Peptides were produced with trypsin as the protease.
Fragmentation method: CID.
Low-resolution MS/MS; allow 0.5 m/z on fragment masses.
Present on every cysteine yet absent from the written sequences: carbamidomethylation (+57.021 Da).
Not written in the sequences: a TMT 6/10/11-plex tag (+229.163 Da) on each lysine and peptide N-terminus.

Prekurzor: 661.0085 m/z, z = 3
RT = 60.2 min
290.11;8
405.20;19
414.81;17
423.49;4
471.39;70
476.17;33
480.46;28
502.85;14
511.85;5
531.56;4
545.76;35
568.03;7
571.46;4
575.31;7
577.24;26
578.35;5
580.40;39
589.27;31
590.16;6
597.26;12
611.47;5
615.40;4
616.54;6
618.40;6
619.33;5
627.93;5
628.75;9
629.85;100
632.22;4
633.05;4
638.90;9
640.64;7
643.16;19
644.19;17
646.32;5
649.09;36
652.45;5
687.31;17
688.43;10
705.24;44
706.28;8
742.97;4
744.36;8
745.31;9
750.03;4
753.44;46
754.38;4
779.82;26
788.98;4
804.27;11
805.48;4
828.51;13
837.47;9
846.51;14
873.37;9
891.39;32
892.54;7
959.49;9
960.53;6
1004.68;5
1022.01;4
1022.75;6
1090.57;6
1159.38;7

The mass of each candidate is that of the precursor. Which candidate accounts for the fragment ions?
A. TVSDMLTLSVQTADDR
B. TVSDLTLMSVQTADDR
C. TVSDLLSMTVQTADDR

Answer: B, TVSDLTLMSVQTADDR. The matched b and y ions number 11 for A, 16 for B and 9 for C.

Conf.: 99%
What each peak is:
ion	m/z
y2	290.11
y3	405.20
y4	476.17
b7²⁺	480.46
y9-H2O²⁺	502.85
y9²⁺	511.85
b8²⁺	545.76
y5	577.24
y5+i	578.35
b9-H2O²⁺	580.40
b9²⁺	589.27
b10-H2O²⁺	629.85
b4	632.22
b10²⁺	638.90
y6-H2O	687.31
y6-H2O+i	688.43
y6	705.24
y6+i	706.28
b12-H2O²⁺	744.36
b5	745.31
b12²⁺	753.44
b13-H2O²⁺	779.82
b13²⁺	788.98
y7	804.27
b6-H2O	828.51
b14-H2O²⁺	837.47
b6 or b14²⁺	846.51
y8-H2O	873.37
y8	891.39
y8+i	892.54
b7	959.49
b7+i	960.53
b8	1090.57